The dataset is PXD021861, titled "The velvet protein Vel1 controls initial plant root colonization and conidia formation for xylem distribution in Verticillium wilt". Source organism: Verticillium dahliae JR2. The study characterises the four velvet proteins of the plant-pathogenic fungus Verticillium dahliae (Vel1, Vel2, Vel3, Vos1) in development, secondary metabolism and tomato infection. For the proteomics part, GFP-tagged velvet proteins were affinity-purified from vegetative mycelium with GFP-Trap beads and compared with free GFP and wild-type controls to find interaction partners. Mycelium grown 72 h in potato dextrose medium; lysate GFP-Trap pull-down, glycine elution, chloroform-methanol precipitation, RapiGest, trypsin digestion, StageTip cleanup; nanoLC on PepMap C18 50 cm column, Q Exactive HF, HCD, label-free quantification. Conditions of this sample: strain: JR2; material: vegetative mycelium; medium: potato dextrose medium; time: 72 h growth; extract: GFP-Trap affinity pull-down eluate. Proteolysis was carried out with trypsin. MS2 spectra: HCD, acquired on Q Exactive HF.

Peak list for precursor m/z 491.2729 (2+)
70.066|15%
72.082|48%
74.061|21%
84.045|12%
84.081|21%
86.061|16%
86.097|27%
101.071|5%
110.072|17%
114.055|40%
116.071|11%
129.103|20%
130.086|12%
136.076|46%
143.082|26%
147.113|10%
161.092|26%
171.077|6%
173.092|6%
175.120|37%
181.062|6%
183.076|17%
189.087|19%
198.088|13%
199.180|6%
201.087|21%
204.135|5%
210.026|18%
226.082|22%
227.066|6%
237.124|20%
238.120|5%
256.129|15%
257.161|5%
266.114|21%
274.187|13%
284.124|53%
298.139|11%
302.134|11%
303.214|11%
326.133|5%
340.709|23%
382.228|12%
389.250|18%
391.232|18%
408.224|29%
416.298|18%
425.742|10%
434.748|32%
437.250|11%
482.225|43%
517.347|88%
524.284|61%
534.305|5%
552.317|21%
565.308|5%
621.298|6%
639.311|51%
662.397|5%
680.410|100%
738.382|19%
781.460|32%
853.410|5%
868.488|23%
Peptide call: (+42.01)-ASTYTLRK, secure
Mods: acetylation on the N-terminus | Chemical formula: C43H72N12O14 | Theoretical neutral mass: 980.5291 Da | Precursor error: +2.2 ppm | Explained intensity: 55% | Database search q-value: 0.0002 | Protein: Inorganic pyrophosphatase (BJF96_g1998, A0A2J8CCJ2) | Taxon: Verticillium dahliae | Order not fixed by the main ion series: none
Fragment matches: [(74.061, "Imm-T"), (84.081, "Imm-K-NH3"), (86.061, "a1"), (86.097, "Imm-L/I"), (114.055, "b1"), (129.103, "y1-H2O"), (130.086, "y1-NH3"), (136.076, "Imm-Y"), (147.113, "y1"), (161.092, "int. ST-CO"), (171.077, "int. ST-H2O"), (173.092, "a2"), (183.076, "b2-H2O"), (189.087, "int. ST"), (201.087, "b2"), (284.124, "b3-H2O"), (302.134, "b3"), (303.214, "y2"), (340.709, "y5(2+)"), (382.228, "y6-H2O(2+)"), (391.232, "y6(2+)"), (416.298, "y3"), (425.742, "y7-H2O(2+)"), (434.748, "y7(2+)"), (517.347, "y4"), (534.305, "int. YTLR"), (662.397, "y5-H2O"), (680.410, "y5"), (781.460, "y6"), (868.488, "y7")]